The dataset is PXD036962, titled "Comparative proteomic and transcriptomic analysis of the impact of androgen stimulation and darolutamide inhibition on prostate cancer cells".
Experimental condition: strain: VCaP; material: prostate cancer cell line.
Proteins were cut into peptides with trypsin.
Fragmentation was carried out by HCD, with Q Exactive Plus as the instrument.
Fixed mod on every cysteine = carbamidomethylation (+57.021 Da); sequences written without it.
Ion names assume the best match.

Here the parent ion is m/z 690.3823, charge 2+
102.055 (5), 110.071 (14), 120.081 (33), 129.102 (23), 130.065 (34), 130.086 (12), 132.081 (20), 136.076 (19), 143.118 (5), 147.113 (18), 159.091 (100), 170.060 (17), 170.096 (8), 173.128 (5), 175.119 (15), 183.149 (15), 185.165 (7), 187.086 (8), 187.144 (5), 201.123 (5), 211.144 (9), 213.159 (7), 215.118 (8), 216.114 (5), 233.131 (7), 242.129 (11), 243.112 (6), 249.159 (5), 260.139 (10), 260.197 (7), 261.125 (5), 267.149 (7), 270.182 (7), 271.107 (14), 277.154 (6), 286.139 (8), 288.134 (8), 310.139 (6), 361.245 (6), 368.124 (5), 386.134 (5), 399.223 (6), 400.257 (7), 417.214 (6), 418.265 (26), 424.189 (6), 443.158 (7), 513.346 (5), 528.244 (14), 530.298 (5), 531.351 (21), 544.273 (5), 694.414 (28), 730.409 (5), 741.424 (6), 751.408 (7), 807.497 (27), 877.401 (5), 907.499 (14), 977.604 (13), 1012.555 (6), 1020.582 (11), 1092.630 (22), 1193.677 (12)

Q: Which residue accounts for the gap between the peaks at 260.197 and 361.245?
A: Gap of 101.048 observed, consistent with residue mass 101.048 for threonine (T).

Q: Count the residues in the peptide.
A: Peptide length = 12 residues.

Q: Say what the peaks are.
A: 147.113 -> y1, 260.197 -> y2, 361.245 -> y3, 418.265 -> y4, 531.351 -> y5, 694.414 -> y6, 807.497 -> y7, 977.604 -> y9, 1092.630 -> y10, 1193.677 -> y11, 288.134 -> b2, 129.102 -> y1-H2O, 130.086 -> y1-NH3, 400.257 -> y4-H2O, 260.139 -> a2, 249.159 -> int LY-CO, 277.154 -> int LY, 286.139 -> int DGL, 399.223 -> int DGLL, 136.076 -> imm(Y), 159.091 -> imm(W)

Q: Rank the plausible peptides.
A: WTDGLLYLGTIK 99%

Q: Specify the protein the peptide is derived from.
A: PHD finger protein 1 (PHF1, O43189), residues 41 to 52.

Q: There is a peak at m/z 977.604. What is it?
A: The ion observed at m/z 977.604 is y9. It represents the last 9 residues (GLLYLGTIK), charge 1+.